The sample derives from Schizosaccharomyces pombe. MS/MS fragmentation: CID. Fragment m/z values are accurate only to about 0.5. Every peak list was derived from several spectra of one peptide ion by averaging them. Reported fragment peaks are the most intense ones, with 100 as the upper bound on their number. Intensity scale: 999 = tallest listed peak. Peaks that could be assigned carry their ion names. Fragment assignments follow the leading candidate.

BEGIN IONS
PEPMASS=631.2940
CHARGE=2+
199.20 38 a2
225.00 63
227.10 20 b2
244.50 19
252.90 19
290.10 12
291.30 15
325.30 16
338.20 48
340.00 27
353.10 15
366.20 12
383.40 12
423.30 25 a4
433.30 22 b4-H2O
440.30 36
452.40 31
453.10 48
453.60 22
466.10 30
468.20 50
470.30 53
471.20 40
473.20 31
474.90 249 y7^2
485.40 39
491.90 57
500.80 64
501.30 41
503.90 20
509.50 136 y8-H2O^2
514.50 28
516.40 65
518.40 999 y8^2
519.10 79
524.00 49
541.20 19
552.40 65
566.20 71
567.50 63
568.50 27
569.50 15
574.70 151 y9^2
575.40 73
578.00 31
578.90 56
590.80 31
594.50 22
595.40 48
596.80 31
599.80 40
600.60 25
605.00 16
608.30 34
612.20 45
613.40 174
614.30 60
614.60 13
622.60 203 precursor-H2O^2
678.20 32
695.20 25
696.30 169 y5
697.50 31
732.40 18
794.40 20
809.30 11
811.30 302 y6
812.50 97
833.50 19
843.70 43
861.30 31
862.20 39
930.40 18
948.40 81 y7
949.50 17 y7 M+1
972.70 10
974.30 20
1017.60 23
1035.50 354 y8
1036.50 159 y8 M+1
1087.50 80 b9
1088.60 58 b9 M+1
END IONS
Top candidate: IISHDENYDR 0.99
Intensity explained: 56%
Protein's organism: Schizosaccharomyces pombe
Order taken from the database: E6-D9